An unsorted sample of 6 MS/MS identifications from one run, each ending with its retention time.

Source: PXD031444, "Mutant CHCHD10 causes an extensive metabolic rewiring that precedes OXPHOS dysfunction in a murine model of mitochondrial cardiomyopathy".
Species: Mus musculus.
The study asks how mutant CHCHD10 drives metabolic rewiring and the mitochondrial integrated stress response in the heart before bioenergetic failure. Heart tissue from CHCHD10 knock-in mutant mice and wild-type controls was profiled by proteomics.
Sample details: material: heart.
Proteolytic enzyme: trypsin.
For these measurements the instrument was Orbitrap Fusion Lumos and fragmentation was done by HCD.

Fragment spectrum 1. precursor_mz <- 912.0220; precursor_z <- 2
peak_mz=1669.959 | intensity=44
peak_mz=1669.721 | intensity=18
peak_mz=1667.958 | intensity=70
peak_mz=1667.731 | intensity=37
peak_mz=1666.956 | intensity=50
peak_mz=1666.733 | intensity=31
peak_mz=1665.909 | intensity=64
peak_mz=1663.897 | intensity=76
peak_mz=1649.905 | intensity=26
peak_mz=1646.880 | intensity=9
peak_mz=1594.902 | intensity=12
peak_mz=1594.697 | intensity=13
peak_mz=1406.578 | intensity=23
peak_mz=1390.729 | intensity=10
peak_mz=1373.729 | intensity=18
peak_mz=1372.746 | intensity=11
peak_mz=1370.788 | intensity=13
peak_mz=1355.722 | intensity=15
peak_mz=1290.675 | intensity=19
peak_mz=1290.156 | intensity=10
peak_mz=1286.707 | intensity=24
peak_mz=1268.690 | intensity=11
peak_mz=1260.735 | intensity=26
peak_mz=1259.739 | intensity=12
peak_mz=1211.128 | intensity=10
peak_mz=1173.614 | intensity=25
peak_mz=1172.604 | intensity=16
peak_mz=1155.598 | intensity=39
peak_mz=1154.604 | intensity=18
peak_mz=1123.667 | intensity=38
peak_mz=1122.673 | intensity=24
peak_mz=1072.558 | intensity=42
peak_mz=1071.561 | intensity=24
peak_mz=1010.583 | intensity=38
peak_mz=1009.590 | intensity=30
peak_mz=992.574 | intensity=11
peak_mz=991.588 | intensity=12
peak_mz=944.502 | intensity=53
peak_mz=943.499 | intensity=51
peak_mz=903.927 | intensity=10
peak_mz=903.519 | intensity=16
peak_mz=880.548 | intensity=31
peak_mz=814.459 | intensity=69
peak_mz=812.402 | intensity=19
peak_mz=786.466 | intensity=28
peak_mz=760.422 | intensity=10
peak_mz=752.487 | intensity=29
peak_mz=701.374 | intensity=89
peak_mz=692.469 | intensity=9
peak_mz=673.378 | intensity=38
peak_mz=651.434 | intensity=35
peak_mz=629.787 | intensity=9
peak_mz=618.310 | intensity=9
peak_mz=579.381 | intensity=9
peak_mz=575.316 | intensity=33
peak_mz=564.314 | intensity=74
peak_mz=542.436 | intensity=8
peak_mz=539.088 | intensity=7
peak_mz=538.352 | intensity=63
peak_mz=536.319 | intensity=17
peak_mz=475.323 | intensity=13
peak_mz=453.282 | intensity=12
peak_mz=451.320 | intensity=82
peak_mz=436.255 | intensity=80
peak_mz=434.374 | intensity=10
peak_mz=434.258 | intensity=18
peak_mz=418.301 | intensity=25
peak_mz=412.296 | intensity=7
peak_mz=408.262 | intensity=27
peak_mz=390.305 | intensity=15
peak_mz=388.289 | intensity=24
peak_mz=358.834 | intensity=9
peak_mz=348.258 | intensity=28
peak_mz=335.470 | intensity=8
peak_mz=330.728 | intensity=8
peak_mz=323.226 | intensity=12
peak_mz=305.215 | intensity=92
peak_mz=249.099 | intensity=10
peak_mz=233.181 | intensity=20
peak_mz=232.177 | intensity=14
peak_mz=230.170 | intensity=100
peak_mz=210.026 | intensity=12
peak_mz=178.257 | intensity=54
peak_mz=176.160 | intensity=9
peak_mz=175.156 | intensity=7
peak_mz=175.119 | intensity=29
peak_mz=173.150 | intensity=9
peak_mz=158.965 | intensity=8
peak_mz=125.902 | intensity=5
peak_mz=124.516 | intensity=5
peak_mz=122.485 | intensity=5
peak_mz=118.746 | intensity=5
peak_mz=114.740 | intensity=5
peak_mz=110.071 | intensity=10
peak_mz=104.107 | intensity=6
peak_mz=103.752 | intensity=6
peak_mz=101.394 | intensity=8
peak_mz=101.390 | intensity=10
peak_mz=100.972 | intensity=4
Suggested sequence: (tmtpro)-MQHLEQTLSK(tmtpro) (confidence 99%)
Peaks accounted for: 110.071: imm. H, 305.215: tag ion, 408.262: a1, 436.255: b1, 451.320: y1, 536.319: a2, 538.352: y2, 564.314: b2, 651.434: y3, 673.378: a3, 701.374: b3, 752.487: y4, 786.466: a4, 814.459: b4, 880.548: y5, 903.519: p-NH3^2+, 943.499: b5, 944.502: b5 13C, 991.588: y6-H2O, 992.574: y6-NH3, 1009.590: y6, 1071.561: b6, 1122.673: y7, 1154.604: b7-H2O, 1155.598: b7-NH3, 1172.604: b7, 1259.739: y8
RT (min): 49.3

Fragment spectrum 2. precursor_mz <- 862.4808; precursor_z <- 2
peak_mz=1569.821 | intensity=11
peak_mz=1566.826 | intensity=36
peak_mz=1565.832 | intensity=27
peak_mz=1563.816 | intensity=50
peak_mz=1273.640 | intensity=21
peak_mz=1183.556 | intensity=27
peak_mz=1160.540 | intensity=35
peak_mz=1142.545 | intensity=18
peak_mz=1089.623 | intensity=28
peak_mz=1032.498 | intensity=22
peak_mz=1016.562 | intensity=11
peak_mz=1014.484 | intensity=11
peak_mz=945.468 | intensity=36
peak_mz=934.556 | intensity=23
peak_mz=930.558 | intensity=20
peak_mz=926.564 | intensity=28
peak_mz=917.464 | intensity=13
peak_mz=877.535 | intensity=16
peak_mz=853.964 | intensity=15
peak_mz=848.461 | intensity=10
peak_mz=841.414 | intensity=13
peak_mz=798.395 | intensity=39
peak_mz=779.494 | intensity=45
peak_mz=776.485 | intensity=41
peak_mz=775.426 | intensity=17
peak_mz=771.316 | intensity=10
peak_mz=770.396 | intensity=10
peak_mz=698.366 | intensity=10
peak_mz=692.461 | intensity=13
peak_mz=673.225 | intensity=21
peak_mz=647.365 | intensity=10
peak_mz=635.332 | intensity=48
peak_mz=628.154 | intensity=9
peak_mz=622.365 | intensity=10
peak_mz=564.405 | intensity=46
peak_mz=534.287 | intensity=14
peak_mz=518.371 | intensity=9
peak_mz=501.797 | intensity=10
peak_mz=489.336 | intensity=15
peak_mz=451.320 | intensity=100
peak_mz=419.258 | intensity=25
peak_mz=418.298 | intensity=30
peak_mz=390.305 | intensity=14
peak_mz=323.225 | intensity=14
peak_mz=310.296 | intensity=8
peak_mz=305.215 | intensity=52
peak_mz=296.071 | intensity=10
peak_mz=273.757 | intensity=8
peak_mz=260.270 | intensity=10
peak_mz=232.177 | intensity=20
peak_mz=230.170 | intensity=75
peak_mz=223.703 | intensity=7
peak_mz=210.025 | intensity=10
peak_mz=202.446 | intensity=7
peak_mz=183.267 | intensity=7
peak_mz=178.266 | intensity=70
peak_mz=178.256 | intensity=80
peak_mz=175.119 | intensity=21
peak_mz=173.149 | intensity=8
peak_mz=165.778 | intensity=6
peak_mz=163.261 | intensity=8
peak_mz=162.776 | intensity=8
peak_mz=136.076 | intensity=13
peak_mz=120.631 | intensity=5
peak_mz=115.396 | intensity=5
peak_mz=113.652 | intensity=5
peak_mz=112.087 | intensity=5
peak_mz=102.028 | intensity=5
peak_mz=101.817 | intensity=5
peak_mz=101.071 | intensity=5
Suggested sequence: (tmtpro)-NTDYFSQLK(tmtpro) (confidence 99%)
Peaks accounted for: 101.071: imm. Q, 136.076: imm. Y, 305.215: tag ion, 419.258: b1, 451.320: y1, 564.405: y2, 635.332: b3, 692.461: y3, 770.396: a4, 779.494: y4, 798.395: b4, 853.964: p-NH3^2+, 917.464: a5, 926.564: y5, 945.468: b5, 1014.484: b6-H2O, 1032.498: b6, 1089.623: y6, 1142.545: b7-H2O, 1273.640: b8
RT (min): 60.3

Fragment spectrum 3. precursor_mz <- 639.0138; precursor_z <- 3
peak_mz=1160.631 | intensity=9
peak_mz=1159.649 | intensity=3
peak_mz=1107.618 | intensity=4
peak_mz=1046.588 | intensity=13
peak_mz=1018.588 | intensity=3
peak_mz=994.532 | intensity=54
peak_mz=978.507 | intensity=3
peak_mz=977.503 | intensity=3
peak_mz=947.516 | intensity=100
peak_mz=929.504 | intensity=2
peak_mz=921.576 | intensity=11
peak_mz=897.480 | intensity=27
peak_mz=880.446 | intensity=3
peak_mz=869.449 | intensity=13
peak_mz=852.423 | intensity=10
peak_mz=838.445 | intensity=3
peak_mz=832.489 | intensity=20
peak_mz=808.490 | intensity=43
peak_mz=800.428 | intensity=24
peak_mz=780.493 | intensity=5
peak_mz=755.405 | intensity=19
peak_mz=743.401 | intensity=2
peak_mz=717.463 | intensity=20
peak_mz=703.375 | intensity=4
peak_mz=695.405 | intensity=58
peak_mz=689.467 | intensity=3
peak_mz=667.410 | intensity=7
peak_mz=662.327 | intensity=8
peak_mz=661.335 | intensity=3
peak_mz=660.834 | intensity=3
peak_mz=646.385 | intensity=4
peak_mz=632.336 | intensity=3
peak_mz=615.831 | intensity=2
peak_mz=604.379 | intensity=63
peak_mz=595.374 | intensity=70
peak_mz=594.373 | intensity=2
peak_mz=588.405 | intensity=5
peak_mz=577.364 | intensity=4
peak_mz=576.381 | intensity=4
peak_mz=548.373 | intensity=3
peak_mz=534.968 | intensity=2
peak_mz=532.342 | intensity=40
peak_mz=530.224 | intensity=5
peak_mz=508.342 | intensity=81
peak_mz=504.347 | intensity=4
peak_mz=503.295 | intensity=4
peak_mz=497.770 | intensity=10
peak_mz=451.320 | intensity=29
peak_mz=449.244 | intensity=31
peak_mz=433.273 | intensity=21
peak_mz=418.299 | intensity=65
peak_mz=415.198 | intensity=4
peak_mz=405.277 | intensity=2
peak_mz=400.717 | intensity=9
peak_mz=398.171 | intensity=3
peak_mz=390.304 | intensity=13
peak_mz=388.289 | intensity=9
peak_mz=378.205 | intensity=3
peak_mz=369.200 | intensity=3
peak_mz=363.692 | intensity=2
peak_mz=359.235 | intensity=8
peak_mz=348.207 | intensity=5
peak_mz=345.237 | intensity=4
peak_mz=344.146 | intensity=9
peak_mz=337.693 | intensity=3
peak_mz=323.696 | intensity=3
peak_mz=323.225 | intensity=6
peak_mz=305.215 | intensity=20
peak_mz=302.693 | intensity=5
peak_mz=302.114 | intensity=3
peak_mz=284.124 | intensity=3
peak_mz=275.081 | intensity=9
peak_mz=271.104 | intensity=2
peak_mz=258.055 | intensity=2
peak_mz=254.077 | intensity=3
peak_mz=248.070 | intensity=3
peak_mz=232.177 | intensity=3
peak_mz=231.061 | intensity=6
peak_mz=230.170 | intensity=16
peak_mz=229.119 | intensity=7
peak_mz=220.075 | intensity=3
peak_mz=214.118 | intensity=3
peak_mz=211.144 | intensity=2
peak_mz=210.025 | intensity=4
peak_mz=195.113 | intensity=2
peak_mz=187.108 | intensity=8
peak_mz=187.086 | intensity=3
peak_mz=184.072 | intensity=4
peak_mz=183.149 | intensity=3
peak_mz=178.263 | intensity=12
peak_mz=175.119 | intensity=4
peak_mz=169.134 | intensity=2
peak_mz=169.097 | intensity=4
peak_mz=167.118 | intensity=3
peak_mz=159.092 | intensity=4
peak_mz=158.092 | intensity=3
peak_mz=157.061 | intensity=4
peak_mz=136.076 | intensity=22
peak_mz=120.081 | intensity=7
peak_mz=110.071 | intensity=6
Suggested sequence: (tmtpro)-IWLDDVNC(cam)SGK(tmtpro) (confidence 99%)
Peaks accounted for: 159.092: imm. W, 214.118: int(VN), 220.075: int(C(cam)S-CO), 229.119: int(LD), 231.061: int(DD), 248.070: int(C(cam)S), 275.081: int(NC(cam)), 305.215: tag ion, 344.146: int(LDD), 369.200: y4-H2O^2+, 378.205: y4^2+, 390.304: a1, 415.198: int(WLD), 418.299: b1, 451.320: y1, 508.342: y2, 530.224: int(WLDD), 576.381: a2, 577.364: y3-H2O, 595.374: y3, 604.379: b2, 689.467: a3, 717.463: b3, 755.405: y4, 832.489: b4, 852.423: y5-NH3, 869.449: y5, 929.504: b5-H2O, 947.516: b5, 1018.588: a6, 1046.588: b6, 1160.631: b7
RT (min): 70.6

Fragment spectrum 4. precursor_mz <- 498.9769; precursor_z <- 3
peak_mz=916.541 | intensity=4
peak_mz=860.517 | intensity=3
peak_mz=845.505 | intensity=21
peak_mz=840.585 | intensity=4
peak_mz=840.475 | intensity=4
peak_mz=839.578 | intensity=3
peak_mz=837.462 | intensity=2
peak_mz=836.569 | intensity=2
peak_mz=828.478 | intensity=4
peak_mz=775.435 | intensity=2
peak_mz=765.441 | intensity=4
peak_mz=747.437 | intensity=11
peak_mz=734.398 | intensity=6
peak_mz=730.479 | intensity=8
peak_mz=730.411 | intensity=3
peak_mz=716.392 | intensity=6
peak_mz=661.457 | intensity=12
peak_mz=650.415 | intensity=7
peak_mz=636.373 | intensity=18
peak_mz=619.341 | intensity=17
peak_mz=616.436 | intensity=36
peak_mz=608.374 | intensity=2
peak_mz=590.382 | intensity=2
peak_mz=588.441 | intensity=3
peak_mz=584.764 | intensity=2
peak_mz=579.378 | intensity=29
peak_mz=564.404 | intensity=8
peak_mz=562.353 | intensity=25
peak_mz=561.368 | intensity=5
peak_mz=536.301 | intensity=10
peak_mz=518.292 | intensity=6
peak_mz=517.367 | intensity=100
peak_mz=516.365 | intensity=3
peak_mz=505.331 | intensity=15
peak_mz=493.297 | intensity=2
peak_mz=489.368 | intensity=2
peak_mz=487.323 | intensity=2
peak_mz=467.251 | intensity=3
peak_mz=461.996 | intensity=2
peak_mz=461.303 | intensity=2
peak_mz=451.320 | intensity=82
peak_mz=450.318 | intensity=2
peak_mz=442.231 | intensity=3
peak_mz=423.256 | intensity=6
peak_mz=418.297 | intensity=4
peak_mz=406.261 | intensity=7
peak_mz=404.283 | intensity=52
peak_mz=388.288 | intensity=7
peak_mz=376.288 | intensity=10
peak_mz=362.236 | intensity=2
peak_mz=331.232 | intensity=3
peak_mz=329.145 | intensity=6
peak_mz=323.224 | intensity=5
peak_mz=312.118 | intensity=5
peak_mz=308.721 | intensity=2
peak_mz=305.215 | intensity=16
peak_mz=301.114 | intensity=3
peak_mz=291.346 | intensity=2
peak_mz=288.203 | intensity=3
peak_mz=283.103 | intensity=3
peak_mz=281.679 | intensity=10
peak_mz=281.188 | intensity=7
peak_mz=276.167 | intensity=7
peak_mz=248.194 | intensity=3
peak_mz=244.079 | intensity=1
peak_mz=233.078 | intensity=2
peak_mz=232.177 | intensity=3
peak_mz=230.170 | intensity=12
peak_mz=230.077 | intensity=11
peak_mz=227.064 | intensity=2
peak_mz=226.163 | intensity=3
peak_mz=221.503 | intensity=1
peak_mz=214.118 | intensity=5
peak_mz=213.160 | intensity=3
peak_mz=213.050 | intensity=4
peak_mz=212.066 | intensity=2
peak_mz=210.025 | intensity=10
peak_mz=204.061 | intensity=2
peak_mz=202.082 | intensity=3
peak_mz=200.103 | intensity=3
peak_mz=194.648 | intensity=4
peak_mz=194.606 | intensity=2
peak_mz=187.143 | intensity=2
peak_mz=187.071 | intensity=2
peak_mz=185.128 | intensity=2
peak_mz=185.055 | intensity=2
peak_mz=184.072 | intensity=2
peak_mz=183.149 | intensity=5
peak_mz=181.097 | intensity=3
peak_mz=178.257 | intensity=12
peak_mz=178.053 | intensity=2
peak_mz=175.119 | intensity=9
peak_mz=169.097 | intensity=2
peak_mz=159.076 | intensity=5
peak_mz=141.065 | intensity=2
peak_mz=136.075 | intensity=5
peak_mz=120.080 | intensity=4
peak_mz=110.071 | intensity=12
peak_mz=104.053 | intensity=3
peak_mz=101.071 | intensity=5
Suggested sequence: (tmtpro)-VLVNDAQK(tmtpro) (confidence 99%)
Peaks accounted for: 101.071: imm. Q, 159.076: int(DA-CO), 187.071: int(DA), 200.103: int(AQ), 202.082: int(ND-CO), 213.160: int(LV), 214.118: int(VN), 226.163: y1^2+, 230.077: int(ND), 281.679: y2-NH3^2+, 301.114: int(NDA), 305.215: tag ion, 329.145: int(VND), 376.288: a1, 404.283: b1, 442.231: int(LVND), 451.320: y1, 489.368: a2, 493.297: p-NH3^3+, 517.367: b2, 561.368: y2-H2O, 562.353: y2-NH3, 579.378: y2, 588.441: a3, 616.436: b3, 650.415: y3, 730.479: b4, 747.437: y4-H2O, 765.441: y4, 828.478: b5-NH3, 845.505: b5, 916.541: b6
RT (min): 41.8

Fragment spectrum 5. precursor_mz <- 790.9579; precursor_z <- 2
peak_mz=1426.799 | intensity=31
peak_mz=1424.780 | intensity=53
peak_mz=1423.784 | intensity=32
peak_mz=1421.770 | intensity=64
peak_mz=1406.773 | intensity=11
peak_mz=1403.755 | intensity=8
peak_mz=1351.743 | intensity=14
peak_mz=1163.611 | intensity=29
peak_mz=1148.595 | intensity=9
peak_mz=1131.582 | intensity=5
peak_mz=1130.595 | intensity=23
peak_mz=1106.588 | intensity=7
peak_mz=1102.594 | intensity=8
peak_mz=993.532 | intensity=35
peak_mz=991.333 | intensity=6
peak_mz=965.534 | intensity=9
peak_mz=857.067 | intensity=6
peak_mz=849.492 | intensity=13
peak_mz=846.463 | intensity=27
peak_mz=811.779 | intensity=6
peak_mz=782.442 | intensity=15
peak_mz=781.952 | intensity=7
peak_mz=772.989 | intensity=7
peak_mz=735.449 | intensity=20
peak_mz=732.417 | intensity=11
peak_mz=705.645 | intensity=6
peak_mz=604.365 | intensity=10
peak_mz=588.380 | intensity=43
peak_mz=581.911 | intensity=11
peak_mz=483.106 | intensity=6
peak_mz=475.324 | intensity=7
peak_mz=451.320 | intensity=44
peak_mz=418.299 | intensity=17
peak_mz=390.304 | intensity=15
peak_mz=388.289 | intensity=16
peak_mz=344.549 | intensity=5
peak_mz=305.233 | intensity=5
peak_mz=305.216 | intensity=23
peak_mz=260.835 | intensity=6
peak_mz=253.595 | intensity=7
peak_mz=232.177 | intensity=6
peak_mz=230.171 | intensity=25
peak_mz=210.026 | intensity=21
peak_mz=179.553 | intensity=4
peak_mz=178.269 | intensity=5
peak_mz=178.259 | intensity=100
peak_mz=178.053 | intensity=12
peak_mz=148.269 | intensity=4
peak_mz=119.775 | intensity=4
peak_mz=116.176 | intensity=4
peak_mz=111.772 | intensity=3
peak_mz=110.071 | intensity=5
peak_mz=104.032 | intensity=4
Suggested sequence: (tmtpro)-LGEQNFHK(tmtpro) (confidence 99%)
Peaks accounted for: 110.071: imm. H, 305.216: tag ion, 390.304: a1, 418.299: b1, 451.320: y1, 475.324: b2, 588.380: y2, 604.365: b3, 732.417: b4, 735.449: y3, 781.952: p-H2O^2+, 782.442: p-NH3^2+, 846.463: b5, 849.492: y4, 965.534: a6, 993.532: b6, 1102.594: a7, 1106.588: y6, 1130.595: b7, 1163.611: y7
RT (min): 36.4

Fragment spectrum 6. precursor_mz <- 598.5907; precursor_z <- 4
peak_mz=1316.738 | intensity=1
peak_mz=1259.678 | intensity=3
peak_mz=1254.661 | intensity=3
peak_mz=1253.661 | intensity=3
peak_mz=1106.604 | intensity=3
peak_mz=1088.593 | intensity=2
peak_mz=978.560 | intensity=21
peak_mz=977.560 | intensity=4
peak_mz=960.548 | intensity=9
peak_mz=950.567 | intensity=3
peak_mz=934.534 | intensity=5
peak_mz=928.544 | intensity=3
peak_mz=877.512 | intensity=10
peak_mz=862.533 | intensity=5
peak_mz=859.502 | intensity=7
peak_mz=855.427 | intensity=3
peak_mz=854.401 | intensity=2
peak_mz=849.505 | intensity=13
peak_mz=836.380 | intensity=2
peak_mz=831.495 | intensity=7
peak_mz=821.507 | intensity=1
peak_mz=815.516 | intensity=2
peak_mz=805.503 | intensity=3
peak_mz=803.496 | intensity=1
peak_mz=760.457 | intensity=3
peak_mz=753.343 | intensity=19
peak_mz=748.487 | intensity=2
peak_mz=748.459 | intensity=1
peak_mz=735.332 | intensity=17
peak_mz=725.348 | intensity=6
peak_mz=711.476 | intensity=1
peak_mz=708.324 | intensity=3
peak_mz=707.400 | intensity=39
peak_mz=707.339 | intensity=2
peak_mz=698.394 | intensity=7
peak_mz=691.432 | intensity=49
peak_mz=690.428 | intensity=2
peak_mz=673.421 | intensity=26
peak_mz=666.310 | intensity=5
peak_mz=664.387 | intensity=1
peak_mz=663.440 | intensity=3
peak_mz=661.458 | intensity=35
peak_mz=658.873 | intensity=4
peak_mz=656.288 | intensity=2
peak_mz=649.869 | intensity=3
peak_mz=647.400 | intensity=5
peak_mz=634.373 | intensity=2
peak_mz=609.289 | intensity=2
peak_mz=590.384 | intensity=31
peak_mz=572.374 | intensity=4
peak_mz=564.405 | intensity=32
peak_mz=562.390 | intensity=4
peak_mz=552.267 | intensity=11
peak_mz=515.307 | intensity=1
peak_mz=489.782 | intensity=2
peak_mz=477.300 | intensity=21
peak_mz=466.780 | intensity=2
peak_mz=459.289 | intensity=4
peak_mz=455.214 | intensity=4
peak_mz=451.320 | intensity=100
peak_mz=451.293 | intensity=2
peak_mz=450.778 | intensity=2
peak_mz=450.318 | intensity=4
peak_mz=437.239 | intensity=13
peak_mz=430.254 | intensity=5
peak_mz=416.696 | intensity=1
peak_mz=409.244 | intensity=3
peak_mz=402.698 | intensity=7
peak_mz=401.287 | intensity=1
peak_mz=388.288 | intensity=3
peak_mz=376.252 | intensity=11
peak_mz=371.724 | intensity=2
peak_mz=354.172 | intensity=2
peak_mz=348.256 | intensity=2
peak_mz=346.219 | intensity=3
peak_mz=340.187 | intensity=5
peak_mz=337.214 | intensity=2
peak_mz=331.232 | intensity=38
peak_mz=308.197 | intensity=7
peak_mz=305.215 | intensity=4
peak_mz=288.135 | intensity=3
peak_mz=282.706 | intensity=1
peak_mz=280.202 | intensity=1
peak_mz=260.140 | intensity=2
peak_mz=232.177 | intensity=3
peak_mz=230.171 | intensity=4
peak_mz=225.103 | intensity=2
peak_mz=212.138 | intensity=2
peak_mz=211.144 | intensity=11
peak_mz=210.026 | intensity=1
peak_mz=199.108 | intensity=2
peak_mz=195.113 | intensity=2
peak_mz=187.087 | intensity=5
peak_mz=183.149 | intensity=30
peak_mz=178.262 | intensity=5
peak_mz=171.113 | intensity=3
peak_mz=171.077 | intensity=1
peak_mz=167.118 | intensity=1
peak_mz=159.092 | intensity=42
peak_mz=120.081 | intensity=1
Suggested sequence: (tmtpro)-ATLTWTPPLEDGGSPIK(tmtpro) (confidence 99%)
Peaks accounted for: 159.092: imm. W, 167.118: int(PP-CO), 171.113: int(TP-CO), 183.149: int(PL-CO), 195.113: int(PP), 199.108: int(TP), 211.144: int(PL), 260.140: int(TW-CO), 282.706: y2^2+, 288.135: int(TW), 305.215: tag ion, 308.197: int(PPL), 331.232: y3^2+, 340.187: int(PLE), 348.256: a1, 376.252: b1, 409.244: int(TPPL), 437.239: int(PPLE), 451.320: y1, 455.214: int(PLED), 459.289: b2-H2O, 477.300: b2, 552.267: int(PPLED), 562.390: a3, 564.405: y2, 572.374: b3-H2O, 590.384: b3, 609.289: int(PPLEDG), 649.869: y10-H2O^2+, 658.873: y10^2+, 661.458: y3, 663.440: a4, 673.421: b4-H2O, 691.432: b4, 698.394: y11-H2O^2+, 707.400: y11^2+, 748.487: y4, 859.502: b5-H2O, 862.533: y6, 877.512: b5, 950.567: a6, 960.548: b6-H2O, 977.560: y7, 978.560: b6, 1088.593: y8-H2O, 1106.604: y8, 1316.738: y10
RT (min): 83.5